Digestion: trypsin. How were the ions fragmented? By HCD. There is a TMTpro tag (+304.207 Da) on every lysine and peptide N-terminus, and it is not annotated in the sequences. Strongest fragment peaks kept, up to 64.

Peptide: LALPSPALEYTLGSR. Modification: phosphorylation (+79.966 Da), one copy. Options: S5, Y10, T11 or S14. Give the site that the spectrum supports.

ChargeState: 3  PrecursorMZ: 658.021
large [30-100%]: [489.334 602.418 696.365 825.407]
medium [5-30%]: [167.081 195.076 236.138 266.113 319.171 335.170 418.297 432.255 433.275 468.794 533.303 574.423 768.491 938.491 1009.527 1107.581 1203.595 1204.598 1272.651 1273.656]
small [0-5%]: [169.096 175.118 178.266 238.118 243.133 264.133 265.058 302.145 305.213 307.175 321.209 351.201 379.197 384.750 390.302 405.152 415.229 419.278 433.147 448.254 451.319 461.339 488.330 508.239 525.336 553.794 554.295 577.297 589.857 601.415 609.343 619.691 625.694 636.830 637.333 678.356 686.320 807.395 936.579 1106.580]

Answer: S5 (LALPS[Phospho]PALEYTLGSR). For y(6) at 696.365, y(7) at 825.407 and y(8) at 938.491, S5 gives a match and placement on Y10 gives none. The fragment evidence, y(6) at 696.365, y(7) at 825.407 and y(8) at 938.491, agrees with S5 but not with T11. y(6) at 696.365, y(7) at 825.407 and y(8) at 938.491 will fit S5 but will not fit S14.

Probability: 0.99
Peak annotations: b(3) at 602.418, b(2) at 489.334, y(7) at 825.407, y(6) at 696.365, y(8) at 938.491, b(1) at 418.297, y(9) at 1009.527, y(5) at 533.303, b(5)-H3PO4 at 768.491, a(3) at 574.423, y(3) at 319.171, y(12)-H3PO4 13C at 1273.656, y(4) at 432.255, y(12)-H3PO4 at 1272.651, int PS[Phospho] at 265.058, y(10) at 1106.580, cleaved tag at 305.213, int PS[Phospho]PA at 433.147, int LE at 243.133, a(1) at 390.302, y(7)-H2O at 807.395, int PA at 169.096, y(1) at 175.118, a(2) at 461.339, b(7)-H3PO4 at 936.579, y(3)-NH3 at 302.145, y(6)-H2O at 678.356, y(4)-NH3 at 415.229, y(12)-H3PO4^2 at 636.830, y(10)^2 at 553.794